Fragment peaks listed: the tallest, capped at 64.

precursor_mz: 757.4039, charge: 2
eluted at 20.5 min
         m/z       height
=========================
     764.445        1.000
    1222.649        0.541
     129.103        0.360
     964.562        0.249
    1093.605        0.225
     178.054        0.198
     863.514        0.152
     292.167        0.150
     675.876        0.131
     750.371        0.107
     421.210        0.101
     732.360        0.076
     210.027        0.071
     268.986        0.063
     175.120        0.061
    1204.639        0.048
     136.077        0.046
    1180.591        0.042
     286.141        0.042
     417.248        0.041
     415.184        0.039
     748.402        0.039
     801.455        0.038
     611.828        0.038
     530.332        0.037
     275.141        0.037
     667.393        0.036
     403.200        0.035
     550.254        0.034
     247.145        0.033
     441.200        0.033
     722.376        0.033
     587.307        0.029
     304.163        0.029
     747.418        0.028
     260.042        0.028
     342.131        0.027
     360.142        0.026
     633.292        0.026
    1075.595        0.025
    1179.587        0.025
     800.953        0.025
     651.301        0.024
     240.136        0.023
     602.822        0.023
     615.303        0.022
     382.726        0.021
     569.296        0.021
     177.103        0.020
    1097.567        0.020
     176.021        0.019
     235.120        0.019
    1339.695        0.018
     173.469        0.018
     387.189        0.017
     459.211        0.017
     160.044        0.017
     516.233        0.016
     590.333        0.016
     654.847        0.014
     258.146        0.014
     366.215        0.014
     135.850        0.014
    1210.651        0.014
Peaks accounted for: Y immonium 136.077, y1 175.120, internal PH 235.120, internal KE-H2O 240.136, internal KE 258.146, b2-NH3 275.141, b2 292.167, y2 304.163, internal EET-H2O 342.131, internal EET 360.142, y6++ 382.726, internal KEE 387.189, b3-H2O 403.200, y3 417.248, b3 421.210, internal EETV 459.211, y4 530.332, b4 550.254, internal PHLIE 590.333, y10-H2O++ 602.822, y10++ 611.828, b5-H2O 633.292, b5 651.301, y5 667.393, y11++ 675.876, a6 722.376, b6-H2O 732.360, y6-NH3 747.418, prec-H2O++ 748.402, b6 750.371, y6 764.445, y7 863.514, y8 964.562, y9-H2O 1075.595, y9 1093.605, b9 1097.567, y10-H2O 1204.639, b10 1210.651, y10 1222.649, b11 1339.695
Suggested sequence: YKEETVPHLIER
ID confidence: 99%
Modifications: none
Chemical formula: C68H108N18O21
Theoretical neutral mass: 1512.7936 Da
Precursor error: -0.3 ppm
Share of listed intensity explained: 75%
Protein match: Large ribosomal subunit protein uL5 (rplE, Q1Q145)
Position in protein: 16-27
Organism: Kuenenia stuttgartiensis
Observed mass: 1512.793 Da
Order not shown by the fragments: none

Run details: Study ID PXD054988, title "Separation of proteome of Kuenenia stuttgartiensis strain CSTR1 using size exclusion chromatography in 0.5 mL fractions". The biological material was derived from Candidatus Kuenenia stuttgartensis. Experimental condition: run type: fraction series; strain: CSTR1; material: cell extract; extract: size exclusion fraction F3 (0.5 mL); fraction: F3. Proteolysis: trypsin. Fragmentation by HCD; spectra measured on Orbitrap Fusion.